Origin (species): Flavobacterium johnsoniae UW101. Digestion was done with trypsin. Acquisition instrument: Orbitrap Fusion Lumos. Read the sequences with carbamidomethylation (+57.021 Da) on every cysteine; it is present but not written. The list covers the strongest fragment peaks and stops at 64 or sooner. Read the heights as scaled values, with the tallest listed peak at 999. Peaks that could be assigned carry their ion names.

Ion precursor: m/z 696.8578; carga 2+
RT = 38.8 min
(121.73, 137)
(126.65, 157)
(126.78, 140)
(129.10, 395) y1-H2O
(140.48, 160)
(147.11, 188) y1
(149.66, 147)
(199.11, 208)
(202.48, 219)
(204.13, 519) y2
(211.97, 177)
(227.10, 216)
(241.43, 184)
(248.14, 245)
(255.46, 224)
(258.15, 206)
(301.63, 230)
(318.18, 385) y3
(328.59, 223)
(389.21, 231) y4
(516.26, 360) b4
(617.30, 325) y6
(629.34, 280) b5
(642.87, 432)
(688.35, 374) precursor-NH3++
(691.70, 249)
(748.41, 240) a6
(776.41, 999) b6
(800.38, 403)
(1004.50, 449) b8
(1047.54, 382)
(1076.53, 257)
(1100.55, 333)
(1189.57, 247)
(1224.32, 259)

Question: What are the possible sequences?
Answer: RMIDLFPMANGK
Match confidence: near certain
Alternative assignments: none in contention

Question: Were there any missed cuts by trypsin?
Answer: 1 missed: after R1.

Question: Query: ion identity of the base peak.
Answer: You are looking at b6 at m/z 776.41, which corresponds to the first 6 residues (RMIDLF), charge 1+.

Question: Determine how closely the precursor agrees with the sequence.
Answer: Referenced to the computed m/z of 696.8600, the error is -3.1 ppm.